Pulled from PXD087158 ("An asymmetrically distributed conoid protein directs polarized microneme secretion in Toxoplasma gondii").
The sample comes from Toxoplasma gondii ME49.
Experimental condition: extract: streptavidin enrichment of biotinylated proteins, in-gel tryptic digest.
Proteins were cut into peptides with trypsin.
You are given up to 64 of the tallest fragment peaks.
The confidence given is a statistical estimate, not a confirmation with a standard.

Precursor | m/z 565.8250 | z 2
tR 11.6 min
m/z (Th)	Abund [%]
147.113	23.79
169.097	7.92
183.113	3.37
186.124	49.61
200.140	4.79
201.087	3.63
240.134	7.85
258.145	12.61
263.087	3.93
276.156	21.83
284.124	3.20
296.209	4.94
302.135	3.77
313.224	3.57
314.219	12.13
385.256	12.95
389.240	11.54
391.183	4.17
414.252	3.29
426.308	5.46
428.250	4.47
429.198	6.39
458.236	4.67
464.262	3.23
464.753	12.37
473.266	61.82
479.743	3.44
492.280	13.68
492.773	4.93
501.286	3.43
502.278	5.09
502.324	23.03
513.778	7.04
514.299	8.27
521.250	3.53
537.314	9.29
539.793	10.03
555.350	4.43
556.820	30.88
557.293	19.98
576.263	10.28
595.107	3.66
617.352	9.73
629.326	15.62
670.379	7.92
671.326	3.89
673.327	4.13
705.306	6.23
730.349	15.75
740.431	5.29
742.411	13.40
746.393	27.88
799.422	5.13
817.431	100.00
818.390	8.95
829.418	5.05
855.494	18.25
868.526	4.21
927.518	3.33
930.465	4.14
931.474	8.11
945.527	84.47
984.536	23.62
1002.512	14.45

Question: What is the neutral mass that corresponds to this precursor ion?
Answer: 1129.635 Da, found by subtracting 1.00728 from the m/z and multiplying the difference by 2.

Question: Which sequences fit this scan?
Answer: GKKAEDILEK - 0.99

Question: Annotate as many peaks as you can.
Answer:
- 817.431: y7
- 945.527: y8
- 473.266: y8 2+
- 186.124: b2
- 556.820: precursor-H2O 2+
- 746.393: y6
- 147.113: y1
- 984.536: b9
- 502.324: y4
- 276.156: y2
- 855.494: b8
- 629.326: b6
- 742.411: b7
- 385.256: b4
- 258.145: y2-H2O
- 464.753: y8-NH3 2+
- 314.219: b3
- 389.240: y3
- 617.352: y5
- 537.314: y9 2+
- 514.299: b5
- 169.097: b2-NH3
- 429.198: internal-AEDI
- 799.422: y7-H2O
- 296.209: b3-H2O
- 492.773: b9 2+
- 200.140: internal-KA
- 428.250: b8 2+
- 201.087: internal-AE
- 927.518: y8-H2O
- 464.262: y8-H2O 2+

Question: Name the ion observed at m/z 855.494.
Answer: Peak at m/z 855.494, assigned b8: the first 8 residues (GKKAEDIL), charge 1+.